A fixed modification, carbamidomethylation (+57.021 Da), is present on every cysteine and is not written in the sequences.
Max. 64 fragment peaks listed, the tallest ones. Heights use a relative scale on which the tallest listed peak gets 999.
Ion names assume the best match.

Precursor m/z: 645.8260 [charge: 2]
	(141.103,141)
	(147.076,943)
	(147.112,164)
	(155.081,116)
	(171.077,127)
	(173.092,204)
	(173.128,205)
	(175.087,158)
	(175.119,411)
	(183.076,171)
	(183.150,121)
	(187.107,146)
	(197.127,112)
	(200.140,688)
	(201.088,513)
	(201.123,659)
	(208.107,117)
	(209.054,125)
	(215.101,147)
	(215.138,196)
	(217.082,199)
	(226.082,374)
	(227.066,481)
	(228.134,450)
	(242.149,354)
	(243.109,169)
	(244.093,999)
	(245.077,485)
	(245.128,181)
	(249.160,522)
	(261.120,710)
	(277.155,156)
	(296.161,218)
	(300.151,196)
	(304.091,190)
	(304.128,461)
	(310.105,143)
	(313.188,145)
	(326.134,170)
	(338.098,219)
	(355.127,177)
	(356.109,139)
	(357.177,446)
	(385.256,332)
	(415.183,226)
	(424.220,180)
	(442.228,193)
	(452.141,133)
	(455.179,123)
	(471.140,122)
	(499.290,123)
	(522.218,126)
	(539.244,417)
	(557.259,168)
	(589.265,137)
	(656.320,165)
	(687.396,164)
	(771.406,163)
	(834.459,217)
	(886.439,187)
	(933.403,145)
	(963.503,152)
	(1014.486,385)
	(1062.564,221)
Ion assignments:
  175.12 y1+
  385.26 y3+
  499.29 y4+
  771.41 y7+
  886.44 y8+
  1014.49 y9+
  277.16 b2+
  589.27 b5-H2O+
  249.16 a2+
Candidate: YLQDSQGNPLR
Posterior probability: 90%
PTMs: none | Elemental formula: C55H87N17O19 | Backbone bonds with an ion: 6 of 10 | Species: Bos taurus | Measured neutral mass: 1289.637 Da | Order not shown by the fragments: Y1-L2, S5-G7, P9-L10

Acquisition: The specimen is from Bos taurus. Sample conditions: material: anterior pituitary; treatment: high plane of nutrition; time: 21 weeks of age. Protein cleavage by trypsin. Instrument: Q Exactive HF, HCD.